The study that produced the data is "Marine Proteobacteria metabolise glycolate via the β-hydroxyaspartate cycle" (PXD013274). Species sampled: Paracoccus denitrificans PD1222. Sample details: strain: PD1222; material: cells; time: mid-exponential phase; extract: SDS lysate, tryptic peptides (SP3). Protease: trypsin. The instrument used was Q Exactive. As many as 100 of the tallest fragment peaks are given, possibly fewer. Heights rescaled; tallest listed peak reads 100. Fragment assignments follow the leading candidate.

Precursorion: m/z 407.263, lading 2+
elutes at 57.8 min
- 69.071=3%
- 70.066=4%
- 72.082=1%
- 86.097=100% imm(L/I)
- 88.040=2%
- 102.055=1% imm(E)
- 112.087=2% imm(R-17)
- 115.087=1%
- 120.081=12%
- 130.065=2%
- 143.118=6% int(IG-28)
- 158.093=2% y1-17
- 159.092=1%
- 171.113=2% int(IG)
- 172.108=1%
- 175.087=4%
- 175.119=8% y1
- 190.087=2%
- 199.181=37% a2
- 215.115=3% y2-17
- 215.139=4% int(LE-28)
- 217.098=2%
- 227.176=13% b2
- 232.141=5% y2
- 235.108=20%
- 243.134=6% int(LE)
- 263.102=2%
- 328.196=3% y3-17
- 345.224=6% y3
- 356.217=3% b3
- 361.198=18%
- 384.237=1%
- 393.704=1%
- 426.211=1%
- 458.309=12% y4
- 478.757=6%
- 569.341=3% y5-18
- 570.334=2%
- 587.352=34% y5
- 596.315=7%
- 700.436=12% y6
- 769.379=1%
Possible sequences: {"ILEIIGR": 0.99}
Molecular formula: C37H68N10O10; Calculated monoisotopic mass: 812.5120 Da; Matched intensity: 74%; Bonds covered: 6 of 6; Observed mass: 812.511 Da